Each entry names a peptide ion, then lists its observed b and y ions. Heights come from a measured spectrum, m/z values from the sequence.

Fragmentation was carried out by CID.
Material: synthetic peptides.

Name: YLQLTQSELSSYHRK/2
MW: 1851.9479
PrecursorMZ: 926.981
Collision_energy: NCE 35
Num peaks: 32
277.15 3 b2
303.21 10 y2
405.21 30 b3
440.27 25 y3
445.75 3 y7++
518.30 12 b4
553.78 2 y9++
603.34 30 y4
617.81 2 y10++
619.34 13 b5
668.34 8 y11++
690.37 52 y5
724.88 20 y12++
747.40 12 b6
775.88 3 b13++
777.40 95 y6
788.91 57 y13++
834.44 12 b7
845.45 45 y14++
853.93 93 b14++
890.48 77 y7
963.48 10 b8
1019.53 30 y8
1076.56 13 b9
1106.56 97 y9
1163.59 7 b10
1234.62 58 y10
1335.67 100 y11
1448.75 28 y12
1550.75 18 b13
1576.81 7 y13
1706.85 2 b14

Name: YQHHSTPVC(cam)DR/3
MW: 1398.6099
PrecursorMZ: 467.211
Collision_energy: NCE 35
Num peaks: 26
175.12 16 y1
275.13 6 y4++
283.63 4 b4++
292.13 12 b2
323.65 100 y5++
327.14 4 b5++
374.18 6 y6++
377.67 54 b6++
417.69 8 y7++
426.19 14 b7++
429.19 4 b3
450.18 88 y3
475.73 4 b8++
486.22 6 y8++
549.24 12 y4
554.75 40 y9++
555.74 4 b9++
566.25 16 b4
613.26 44 b10++
618.78 6 y10++
646.30 90 y5
653.28 2 b5
747.35 4 y6
754.33 26 b6
834.38 2 y7
950.45 2 b8

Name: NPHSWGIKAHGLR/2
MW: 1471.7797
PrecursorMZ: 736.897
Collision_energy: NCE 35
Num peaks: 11
482.28 2 y4
519.30 2 y9++
553.32 3 y5
562.82 4 y10++
622.27 19 b5
631.35 100 y11++
679.29 4 b6
681.42 3 y6
851.52 4 y8
1037.60 6 y9
1124.63 7 y10

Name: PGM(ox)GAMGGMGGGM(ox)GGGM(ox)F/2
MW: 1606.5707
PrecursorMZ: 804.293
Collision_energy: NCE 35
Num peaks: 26
302.12 4 b3
313.12 9 y2
359.14 2 b4
370.14 11 y3
427.16 9 y4
430.18 24 b5
484.19 47 y5
561.22 56 b6
618.24 20 b7
631.22 20 y6
675.26 18 b8
688.24 36 y7
745.26 40 y8
863.32 31 b10
920.34 24 b11
933.33 13 y10
977.36 18 b12
990.35 29 y11
1047.37 91 y12
1124.40 100 b13
1178.41 38 y13
1181.42 27 b14
1238.44 33 b15
1249.45 4 y14
1295.46 31 b16
1306.47 4 y15

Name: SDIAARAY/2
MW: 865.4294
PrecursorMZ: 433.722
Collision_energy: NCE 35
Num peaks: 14
182.08 11 y1
203.07 15 b2
253.12 10 y2
316.15 39 b3
332.69 35 y6++
343.19 5 b7++
387.19 26 b4
409.22 14 y3
458.22 7 b5
480.26 54 y4
551.29 100 y5
614.33 13 b6
664.38 36 y6
685.36 17 b7

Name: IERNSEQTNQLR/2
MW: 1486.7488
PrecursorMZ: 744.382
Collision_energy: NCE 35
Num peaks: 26
243.13 6 b2
288.20 4 y2
365.18 1 b6++
399.24 13 b3
416.26 6 y3
479.73 3 b8++
488.25 2 y8++
513.28 13 b4
530.30 11 y4
536.75 1 b9++
545.27 2 y9++
600.31 10 b5
623.32 100 y10++
631.35 16 y5
657.33 4 b11++
687.84 7 y11++
729.35 47 b6
759.41 46 y6
857.41 16 b7
888.45 10 y7
958.46 10 b8
975.49 28 y8
1072.50 20 b9
1089.53 29 y9
1200.56 11 b10
1313.64 22 b11

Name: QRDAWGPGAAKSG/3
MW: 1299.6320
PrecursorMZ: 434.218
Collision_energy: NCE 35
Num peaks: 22
163.07 2 y2
285.17 5 b2
291.17 3 y3
294.16 100 y7++
322.67 32 y8++
329.16 7 b5++
357.67 22 b6++
362.20 12 y4
400.19 1 b3
406.20 8 b7++
415.71 7 y9++
470.23 10 b9++
471.23 4 b4
490.26 16 y6
505.74 3 b10++
569.79 5 b11++
586.79 2 y12++
587.31 16 y7
613.31 2 b12++
644.34 5 y8
657.31 19 b5
714.33 32 b6

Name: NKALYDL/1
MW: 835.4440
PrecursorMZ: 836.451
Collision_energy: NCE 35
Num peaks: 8
243.15 6 b2
314.18 14 b3
410.19 13 y3
427.27 53 b4
590.33 96 b5
594.31 13 y5
705.36 100 b6
722.41 6 y6

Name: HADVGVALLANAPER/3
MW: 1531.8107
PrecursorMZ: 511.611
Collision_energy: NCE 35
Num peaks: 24
175.12 1 y1
325.67 5 b7++
329.17 2 y6++
382.21 35 b8++
385.71 8 y7++
401.21 38 y3
438.75 100 b9++
442.25 4 y8++
472.25 12 y4
474.27 79 b10++
477.77 3 y9++
480.22 2 b5
531.29 6 b11++
566.81 79 b12++
579.29 4 b6
586.29 37 y5
650.33 14 b7
657.33 40 y6
679.86 3 b14++
763.41 24 b8
770.42 11 y7
876.49 3 b9
883.50 1 y8
947.53 1 b10

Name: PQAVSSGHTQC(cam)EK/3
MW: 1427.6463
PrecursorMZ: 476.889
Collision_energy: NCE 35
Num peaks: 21
147.11 1 y1
226.12 18 b2
297.16 5 b3
382.69 10 b8++
396.22 3 b4
401.68 5 y6++
430.19 2 y7++
433.21 6 b9++
436.19 3 y3
497.24 2 b10++
517.22 17 y9++
564.24 4 y4
566.76 15 y10++
602.27 100 y11++
627.31 1 b7
641.78 7 b12++
665.29 16 y5
666.30 26 y12++
802.35 1 y6
859.37 1 y7
1033.44 2 y9

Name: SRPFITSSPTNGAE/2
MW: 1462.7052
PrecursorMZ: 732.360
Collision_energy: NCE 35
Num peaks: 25
244.14 9 b2
276.12 2 y3
390.16 3 y4
438.73 2 b8++
487.26 1 b9++
488.26 9 b4
491.21 2 y5
588.26 62 y6
594.80 6 b11++
601.35 59 b5
623.31 16 b12++
658.83 100 b13++
675.29 22 y7
688.84 2 y13++
702.39 25 b6
762.33 10 y8
789.43 24 b7
863.37 38 y9
876.46 68 b8
976.46 5 y10
1074.56 12 b10
1188.60 13 b11
1220.58 37 y12
1245.62 4 b12
1316.66 3 b13

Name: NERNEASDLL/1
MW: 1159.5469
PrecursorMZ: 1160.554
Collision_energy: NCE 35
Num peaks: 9
400.19 2 b3
514.24 1 b4
643.28 6 b5
714.32 1 b6
801.35 2 b7
916.38 100 b8
917.47 21 y8
1029.46 5 b9
1046.51 2 y9